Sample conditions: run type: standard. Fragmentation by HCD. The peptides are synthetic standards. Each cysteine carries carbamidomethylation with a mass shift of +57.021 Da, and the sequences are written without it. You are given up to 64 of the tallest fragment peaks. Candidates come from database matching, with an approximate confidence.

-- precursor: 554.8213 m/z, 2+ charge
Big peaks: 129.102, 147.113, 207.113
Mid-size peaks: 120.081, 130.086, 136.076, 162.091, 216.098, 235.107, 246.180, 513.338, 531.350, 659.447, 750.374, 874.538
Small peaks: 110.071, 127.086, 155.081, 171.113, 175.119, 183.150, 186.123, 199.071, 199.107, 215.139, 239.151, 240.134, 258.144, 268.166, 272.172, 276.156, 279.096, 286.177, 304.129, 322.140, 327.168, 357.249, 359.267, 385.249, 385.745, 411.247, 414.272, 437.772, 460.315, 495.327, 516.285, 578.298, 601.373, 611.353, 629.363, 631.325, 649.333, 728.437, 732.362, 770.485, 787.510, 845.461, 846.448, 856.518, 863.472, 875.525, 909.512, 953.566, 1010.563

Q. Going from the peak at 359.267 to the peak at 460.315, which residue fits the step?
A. The step is 101.048; threonine (T) has residue mass 101.048 and matches it.

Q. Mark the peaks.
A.
120.08,F immonium
129.10,y1-H2O
130.09,y1-NH3
147.11,y1
207.11,a2
215.14,internal TL
216.10,internal SQ
235.11,b2
246.18,y2
268.17,internal ATL-H2O
286.18,internal ATL
304.13,b3-H2O
322.14,b3
359.27,y3
385.25,y7-H2O(2+)
385.75,y7-NH3(2+)
414.27,internal KATL
437.77,y8(2+)
460.32,y4
513.34,y5-H2O
531.35,y5
578.30,b5
631.33,b6-H2O
649.33,b6
659.45,y6
732.36,b7-H2O
750.37,b7
770.49,y7-NH3
787.51,y7
845.46,b8-H2O
846.45,b8-NH3
856.52,y8-H2O
863.47,b8
874.54,y8

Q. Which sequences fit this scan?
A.
1. SFSQKATLVK | 99%

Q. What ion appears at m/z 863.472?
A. The peak at m/z 863.472 is b8: the first 8 residues (SFSQKATL), charge 1+.

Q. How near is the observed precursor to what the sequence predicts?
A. Since the calculated m/z is 554.8217, the error works out to -0.7 ppm.

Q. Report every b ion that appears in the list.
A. b2, b3, b5, b6, b7 and b8.

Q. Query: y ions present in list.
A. y1, y2, y3, y4, y5, y6, y7 and y8.